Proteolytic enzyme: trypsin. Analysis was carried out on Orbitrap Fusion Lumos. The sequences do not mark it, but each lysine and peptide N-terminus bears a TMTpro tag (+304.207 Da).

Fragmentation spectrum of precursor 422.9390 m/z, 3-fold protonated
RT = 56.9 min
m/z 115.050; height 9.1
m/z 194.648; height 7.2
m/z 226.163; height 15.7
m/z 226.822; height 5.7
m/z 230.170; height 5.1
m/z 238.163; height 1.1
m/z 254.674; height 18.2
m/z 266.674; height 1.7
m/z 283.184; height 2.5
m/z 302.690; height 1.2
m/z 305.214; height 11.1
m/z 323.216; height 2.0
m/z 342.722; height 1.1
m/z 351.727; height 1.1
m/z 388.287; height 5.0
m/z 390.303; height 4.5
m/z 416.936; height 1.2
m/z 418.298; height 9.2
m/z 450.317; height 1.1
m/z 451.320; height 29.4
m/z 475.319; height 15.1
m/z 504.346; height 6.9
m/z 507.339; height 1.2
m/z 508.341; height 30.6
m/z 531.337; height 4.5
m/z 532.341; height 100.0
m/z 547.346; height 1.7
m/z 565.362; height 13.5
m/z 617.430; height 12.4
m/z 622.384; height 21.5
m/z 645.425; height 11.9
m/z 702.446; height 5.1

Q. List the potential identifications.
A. LGGLGGGK (99%)

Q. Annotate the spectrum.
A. 115.050 = GG internal; 226.163 = y1^2; 254.674 = y2^2; 283.184 = y3^2; 305.214 = tag ion; 390.303 = a1; 416.936 = parent-18^3; 418.298 = b1; 451.320 = y1; 475.319 = b2; 504.346 = a3; 508.341 = y2; 532.341 = b3; 565.362 = y3; 617.430 = a4; 622.384 = y4; 645.425 = b4; 702.446 = b5

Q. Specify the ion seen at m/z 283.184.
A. What appears at m/z 283.184 is y3^2, namely the last 3 residues (GGK), charge 2+.

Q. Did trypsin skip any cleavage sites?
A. Missed cleavages: none.

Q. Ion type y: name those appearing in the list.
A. y1, y2, y3 and y4.